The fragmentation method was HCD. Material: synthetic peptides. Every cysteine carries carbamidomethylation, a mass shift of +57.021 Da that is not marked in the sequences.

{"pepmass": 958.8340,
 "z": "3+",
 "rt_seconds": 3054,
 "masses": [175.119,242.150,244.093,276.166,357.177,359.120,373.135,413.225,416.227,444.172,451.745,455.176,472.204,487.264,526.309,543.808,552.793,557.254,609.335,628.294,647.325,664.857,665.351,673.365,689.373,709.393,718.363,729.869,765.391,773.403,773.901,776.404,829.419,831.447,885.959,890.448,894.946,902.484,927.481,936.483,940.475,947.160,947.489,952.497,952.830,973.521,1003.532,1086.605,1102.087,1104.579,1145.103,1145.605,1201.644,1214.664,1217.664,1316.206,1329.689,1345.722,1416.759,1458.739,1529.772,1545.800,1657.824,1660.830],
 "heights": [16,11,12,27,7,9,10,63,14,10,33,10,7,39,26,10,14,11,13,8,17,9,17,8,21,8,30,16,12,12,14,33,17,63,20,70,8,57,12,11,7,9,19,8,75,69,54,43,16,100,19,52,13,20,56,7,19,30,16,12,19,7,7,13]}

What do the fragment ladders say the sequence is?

The precursor sits at m/z 958.8340 with charge 3+, so the neutral mass is 2873.480 Da.

For the y series, read from the C-terminus and start from water plus a proton (19.018):
y1 175.119: +156.101 = R
y2 276.166: +101.047 = T
y3 413.225: +137.059 = H
y4 526.309: +113.084 = L/I
y5 689.373: +163.064 = Y
y6 776.404: +87.031 = S
y7 890.448: +114.044 = N
y8 1003.532: +113.084 = L/I
y9 1104.579: +101.047 = T
y10 1217.664: +113.085 = L/I
y11 1345.722: +128.058 = Q
y12 1416.759: +71.037 = A
y13 1545.800: +129.041 = E
y14 1660.830: +115.030 = D
From the final y ion to the whole peptide (MH+): 1213.66 = a gap that this step does not resolve

b series, reading in from the N-terminus, initial value a proton (1.007):
b? 647.325: +646.318 = a gap that this step does not resolve
b? 718.363: +71.038 = A
b? 831.447: +113.084 = L/I
b? 902.484: +71.037 = A
b? 973.521: +71.037 = A
b? 1086.605: +113.084 = L/I
b? 1214.664: +128.059 = Q
b? 1329.689: +115.025 = D
b? 1458.739: +129.050 = E
b? 1529.772: +71.033 = A
b? 1657.824: +128.052 = Q

These steps get as far as {646.318}ALAALQDEAQLTLNSYLHTR, leaving the gaps open. L is written for L/I.

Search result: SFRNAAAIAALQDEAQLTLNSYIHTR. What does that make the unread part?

The gap of 646.318 is SFRNAA, calculated 646.319.
Total: 2873.478 Da calculated, 2873.480 Da from the precursor.

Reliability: very strong
Labelled peaks: y1 at 175.119; y2 at 276.166; y3 at 413.225; y4 at 526.309; y5 at 689.373; y6 at 776.404; y7 at 890.448; y8 at 1003.532; y9 at 1104.579; y9(2+) at 552.793; y10 at 1217.664; y10(2+) at 609.335; y11 at 1345.722; y11(2+) at 673.365; y12 at 1416.759; y13 at 1545.800; y13(2+) at 773.403; y14 at 1660.830; y15(2+) at 894.946; b6 at 647.325; b7 at 718.363; b8 at 831.447; b8(2+) at 416.227; b9 at 902.484; b9(2+) at 451.745; b10 at 973.521; b10(2+) at 487.264; b11 at 1086.605; b11(2+) at 543.808; b12 at 1214.664; b13 at 1329.689; b13(2+) at 665.351; b14 at 1458.739; b14(2+) at 729.869; b15 at 1529.772; b15(2+) at 765.391; b16 at 1657.824; b16(2+) at 829.419; b17(2+) at 885.959; b18(2+) at 936.483; y11-NH3(2+) at 664.857; b18-H2O(2+) at 927.481; prec-H2O(3+) at 952.830; internal-LQ at 242.150; internal-QD at 244.093; internal-LQD at 357.177; internal-QDE at 373.135; internal-QDEA at 444.172; y13(2+) M+1 at 773.901